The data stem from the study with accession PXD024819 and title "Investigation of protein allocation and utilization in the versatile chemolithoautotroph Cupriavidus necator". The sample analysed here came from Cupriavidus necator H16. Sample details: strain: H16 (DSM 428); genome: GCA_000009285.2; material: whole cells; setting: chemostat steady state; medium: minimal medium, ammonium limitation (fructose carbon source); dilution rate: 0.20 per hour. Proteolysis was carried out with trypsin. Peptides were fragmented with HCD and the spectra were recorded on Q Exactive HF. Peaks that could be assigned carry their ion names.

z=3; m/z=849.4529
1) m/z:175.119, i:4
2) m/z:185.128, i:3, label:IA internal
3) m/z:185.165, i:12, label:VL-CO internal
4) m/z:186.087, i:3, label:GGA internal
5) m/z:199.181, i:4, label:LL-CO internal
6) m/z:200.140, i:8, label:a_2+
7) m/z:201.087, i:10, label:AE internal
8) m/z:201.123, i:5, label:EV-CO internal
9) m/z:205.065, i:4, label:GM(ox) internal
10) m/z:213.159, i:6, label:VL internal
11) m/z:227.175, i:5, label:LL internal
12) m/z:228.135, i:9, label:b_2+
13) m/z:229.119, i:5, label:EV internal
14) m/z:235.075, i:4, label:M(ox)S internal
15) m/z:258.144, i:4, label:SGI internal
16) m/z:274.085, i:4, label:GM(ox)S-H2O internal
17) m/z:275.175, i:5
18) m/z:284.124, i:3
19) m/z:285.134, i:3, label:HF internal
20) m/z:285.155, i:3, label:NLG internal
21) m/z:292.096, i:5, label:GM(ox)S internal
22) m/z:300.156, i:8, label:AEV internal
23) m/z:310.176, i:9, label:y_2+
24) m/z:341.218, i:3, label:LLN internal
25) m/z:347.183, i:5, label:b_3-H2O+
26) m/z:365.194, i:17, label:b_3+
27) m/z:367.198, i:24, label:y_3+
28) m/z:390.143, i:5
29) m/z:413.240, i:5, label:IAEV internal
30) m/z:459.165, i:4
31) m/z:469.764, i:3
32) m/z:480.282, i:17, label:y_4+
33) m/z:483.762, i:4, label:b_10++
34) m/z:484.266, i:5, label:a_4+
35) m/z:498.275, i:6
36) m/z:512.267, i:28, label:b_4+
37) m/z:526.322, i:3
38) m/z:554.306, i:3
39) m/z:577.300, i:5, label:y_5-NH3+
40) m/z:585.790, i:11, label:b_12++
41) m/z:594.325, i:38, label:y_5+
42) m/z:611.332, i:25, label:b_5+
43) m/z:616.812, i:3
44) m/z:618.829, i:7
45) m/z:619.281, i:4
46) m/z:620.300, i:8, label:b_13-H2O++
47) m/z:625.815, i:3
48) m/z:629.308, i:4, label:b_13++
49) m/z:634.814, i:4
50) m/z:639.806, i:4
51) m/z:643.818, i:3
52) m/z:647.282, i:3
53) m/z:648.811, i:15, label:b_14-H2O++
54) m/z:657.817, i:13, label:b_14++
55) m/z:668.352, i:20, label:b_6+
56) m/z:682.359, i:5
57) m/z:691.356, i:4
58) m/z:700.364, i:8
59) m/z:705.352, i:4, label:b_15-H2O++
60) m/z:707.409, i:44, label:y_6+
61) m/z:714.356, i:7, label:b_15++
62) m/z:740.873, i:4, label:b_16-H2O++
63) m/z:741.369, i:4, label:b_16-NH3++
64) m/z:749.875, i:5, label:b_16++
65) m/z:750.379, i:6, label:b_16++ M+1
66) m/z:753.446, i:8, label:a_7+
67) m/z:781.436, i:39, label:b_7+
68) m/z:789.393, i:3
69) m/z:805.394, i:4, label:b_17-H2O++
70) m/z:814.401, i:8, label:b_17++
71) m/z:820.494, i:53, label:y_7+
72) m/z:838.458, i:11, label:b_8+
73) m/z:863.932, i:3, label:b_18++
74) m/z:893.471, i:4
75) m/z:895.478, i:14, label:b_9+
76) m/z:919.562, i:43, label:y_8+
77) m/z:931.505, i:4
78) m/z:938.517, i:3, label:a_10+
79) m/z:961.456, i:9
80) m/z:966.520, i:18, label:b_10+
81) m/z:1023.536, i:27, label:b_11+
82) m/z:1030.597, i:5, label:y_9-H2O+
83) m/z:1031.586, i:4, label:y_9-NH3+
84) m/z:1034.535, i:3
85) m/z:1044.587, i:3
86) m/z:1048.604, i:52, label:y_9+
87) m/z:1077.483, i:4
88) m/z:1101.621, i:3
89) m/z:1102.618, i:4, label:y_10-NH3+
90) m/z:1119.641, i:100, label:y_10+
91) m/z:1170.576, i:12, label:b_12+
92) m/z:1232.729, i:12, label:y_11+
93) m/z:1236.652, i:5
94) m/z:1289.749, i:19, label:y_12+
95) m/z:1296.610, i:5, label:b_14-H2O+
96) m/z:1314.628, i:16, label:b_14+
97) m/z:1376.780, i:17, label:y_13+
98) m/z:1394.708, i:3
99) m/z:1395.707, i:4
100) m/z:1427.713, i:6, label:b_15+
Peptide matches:
1) NIHFVGIGGAGM(ox)SGIAEVLLNLGYK (99%)
Modified residues: oxidation on M12 | Formula: C115H184N30O33S | Monoisotopic mass: 2545.3363 Da | Error: +0.2 ppm | Backbone bonds with an ion: 22 of 24 | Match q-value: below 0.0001 | Protein's organism: Cupriavidus necator | Neutral mass: 2545.337 Da | Order not shown by the fragments: N1-I2, Y24-K25